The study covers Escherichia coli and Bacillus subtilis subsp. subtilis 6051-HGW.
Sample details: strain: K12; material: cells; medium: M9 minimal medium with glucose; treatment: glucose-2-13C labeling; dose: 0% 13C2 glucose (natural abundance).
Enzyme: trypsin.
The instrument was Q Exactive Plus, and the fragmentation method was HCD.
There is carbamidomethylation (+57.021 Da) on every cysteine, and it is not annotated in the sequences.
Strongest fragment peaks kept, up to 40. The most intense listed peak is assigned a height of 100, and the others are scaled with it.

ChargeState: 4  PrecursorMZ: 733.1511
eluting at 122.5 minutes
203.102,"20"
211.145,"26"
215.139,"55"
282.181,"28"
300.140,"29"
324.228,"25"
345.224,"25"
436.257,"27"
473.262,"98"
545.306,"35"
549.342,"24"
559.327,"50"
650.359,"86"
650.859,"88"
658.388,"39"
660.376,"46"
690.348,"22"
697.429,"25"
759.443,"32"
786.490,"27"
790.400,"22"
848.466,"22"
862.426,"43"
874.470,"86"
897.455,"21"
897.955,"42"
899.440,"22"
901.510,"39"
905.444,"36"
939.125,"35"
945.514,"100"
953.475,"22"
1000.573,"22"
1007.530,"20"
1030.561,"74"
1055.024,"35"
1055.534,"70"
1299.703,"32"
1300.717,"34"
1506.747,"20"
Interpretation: MAPALLTGNTIVIKPSEFTPNNAIAFAK
Confidence in the match: 90%
Modifications: none
Share of listed intensity explained: 28%
Cleavages seen: 7 of 27
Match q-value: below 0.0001
Source protein: Lactaldehyde dehydrogenase (aldA, P25553)
Residues whose order the peaks leave open: M1-P3, A4-V12, I13-K14, P15-T19, N21-A23, A25-K28
Annotation: 436.257 is y4, 549.342 is y5, 848.466 is y8, 945.514 is y9, 473.262 is y9(2+), 1506.747 is y14, 874.470 is y16(2+), 300.140 is b3, 953.475 is b10-NH3, 282.181 is PAL internal
Probable co-eluting peptide: ITESEFLWQHNQDPMAVDKLAEGIR, 4+, precursor 732.61. Ions: 215.139 is b2, 345.224 is y3, 545.306 is y5, 658.388 is y6, 786.490 is y7, 901.510 is y8, 1299.703 is y12